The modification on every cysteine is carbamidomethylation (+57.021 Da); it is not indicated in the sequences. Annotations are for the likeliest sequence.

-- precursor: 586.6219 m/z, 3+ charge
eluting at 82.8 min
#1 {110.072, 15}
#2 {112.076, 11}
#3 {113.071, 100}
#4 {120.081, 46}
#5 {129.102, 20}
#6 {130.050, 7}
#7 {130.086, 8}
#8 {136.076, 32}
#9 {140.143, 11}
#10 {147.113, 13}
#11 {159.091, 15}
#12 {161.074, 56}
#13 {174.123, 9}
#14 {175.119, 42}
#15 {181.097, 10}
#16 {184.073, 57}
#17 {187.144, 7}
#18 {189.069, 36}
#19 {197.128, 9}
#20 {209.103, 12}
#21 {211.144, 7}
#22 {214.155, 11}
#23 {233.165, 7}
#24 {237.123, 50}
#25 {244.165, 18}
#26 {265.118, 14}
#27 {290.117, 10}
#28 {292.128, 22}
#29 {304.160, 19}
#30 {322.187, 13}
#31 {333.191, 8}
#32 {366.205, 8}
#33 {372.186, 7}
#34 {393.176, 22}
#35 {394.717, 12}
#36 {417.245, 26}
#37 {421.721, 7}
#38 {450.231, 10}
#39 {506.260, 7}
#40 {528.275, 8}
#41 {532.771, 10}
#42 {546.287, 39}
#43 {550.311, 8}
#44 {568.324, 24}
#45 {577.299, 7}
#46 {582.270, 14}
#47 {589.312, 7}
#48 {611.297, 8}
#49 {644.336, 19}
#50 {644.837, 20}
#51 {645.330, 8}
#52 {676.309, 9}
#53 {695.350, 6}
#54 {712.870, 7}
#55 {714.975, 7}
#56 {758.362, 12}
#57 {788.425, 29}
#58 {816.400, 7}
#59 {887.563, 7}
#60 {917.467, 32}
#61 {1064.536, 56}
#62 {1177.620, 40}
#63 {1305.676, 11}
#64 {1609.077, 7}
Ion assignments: 175.119 -> y1+ +R | 304.160 -> y2+ +E | 417.245 -> y3+ +I | 546.287 -> y4+ +E | 788.425 -> y5+ +K(gg) | 394.717 -> y5++ | 917.467 -> y6+ +E | 1064.536 -> y7+ +F | 532.771 -> y7++ | 1177.620 -> y8+ +L | 589.312 -> y8++ | 1305.676 -> y9+ +Q | 189.069 -> b2+ +GM | 290.117 -> b3+ +T | 528.275 -> y4-H2O+ | 450.231 -> y6-H2O++ | 644.336 -> y9-H2O++ | 676.309 -> b6-H2O+ | 161.074 -> a2+ | 237.123 -> int TY-CO | 265.118 -> int TY | 292.128 -> int YQ | 372.186 -> int EK(gg) | 393.176 -> int TYQ | 506.260 -> int TYQL | 120.081 -> imm. F | 136.076 -> imm. Y | 644.837 -> y9-H2O++ M+1
Matches:
1) GMTYQLFEK(gg)EIER (99%)
Modified residues: a diglycine remnant of ubiquitin on K9; Formula: C77H120N20O25S; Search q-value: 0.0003; Protein: Non-ribosomal peptide synthetase/alpha-aminoadipate reductase and related enzymes (A0A0F7SGD0); Location: 537-549; Taxon: Phaffia rhodozyma; Measured neutral mass: 1756.844 Da

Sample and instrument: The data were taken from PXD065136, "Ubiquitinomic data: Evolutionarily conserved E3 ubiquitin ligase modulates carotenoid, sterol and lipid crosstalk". Organism: Phaffia rhodozyma. The sample: strain: CBS 6938; material: cells; time: 12 h culture; extract: K-ε-GG ubiquitin remnant peptide enrichment. Digest: trypsin. MS/MS on Q Exactive HF-X, fragmentation by HCD.